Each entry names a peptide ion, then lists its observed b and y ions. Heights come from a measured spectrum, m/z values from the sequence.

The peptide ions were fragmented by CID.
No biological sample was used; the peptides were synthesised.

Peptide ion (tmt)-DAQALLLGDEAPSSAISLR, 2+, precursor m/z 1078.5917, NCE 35
345.197 120 b1
375.235 30 y3
416.234 90 b2
488.319 30 y4
544.293 360 b3
559.356 30 y5
601.804 10 y12++
615.330 490 b4
646.388 40 y6
714.888 20 y14++
728.414 799 b5
733.420 30 y7
771.430 20 y15++
830.473 529 y8
841.498 889 b6
870.978 30 y17++
901.510 509 y9
906.497 10 y18++
954.582 669 b7
1011.604 150 b8
1030.553 989 y10
1126.631 719 b9
1145.580 180 y11
1202.601 999 y12
1255.673 320 b10
1315.685 609 y13
1326.710 360 b11
1423.763 20 b12
1428.769 450 y14
1510.795 20 b13
1541.853 240 y15
1597.827 20 b14
1612.891 190 y16
1668.864 40 b15
1740.949 50 y17
1781.948 40 b16
1811.986 180 y18
1868.980 20 b17
1982.064 40 b18

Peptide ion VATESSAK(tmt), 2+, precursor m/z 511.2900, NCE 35
171.113 33 b2
272.160 98 b3
311.192 377 y4++
375.713 98 y5++
376.276 884 y1
401.203 475 b4
426.237 360 y6++
447.313 540 y2
461.756 82 y7++
488.235 999 b5
534.345 393 y3
575.267 131 b6
621.377 934 y4
646.304 164 b7
750.419 131 y5
851.467 33 y6

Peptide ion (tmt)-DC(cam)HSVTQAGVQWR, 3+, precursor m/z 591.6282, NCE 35
175.119 50 y1
245.132 10 y3++
321.647 120 b3++
323.177 20 y5++
345.197 160 b1
358.696 40 y6++
361.198 90 y2
365.163 410 b4++
414.697 230 b5++
422.725 50 y7++
465.221 250 b6++
473.249 140 y8++
489.257 140 y3
505.228 130 b2
522.783 30 y9++
529.250 809 b7++
564.769 999 b8++
566.299 609 y10++
588.325 10 y4
634.828 70 y11++
642.287 260 b3
645.347 629 y5
706.843 370 b11++
714.844 190 y12++
716.384 390 y6
729.319 80 b4
799.883 150 b12++
828.387 100 b5
844.442 220 y7
929.435 50 b6
945.490 360 y8
1044.558 60 y9
1131.591 30 y10

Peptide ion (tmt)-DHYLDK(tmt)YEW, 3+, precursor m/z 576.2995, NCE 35
205.097 71 y1
323.163 285 b3++
345.197 36 b1
379.705 143 b4++
437.219 285 b5++
482.256 464 b2
497.203 36 y3
541.790 36 y6++
615.848 392 b6++
623.321 71 y7++
645.319 143 b3
697.379 785 b7++
761.901 999 b8++
854.461 71 y4
873.430 36 b5
969.488 178 y5
1082.572 36 y6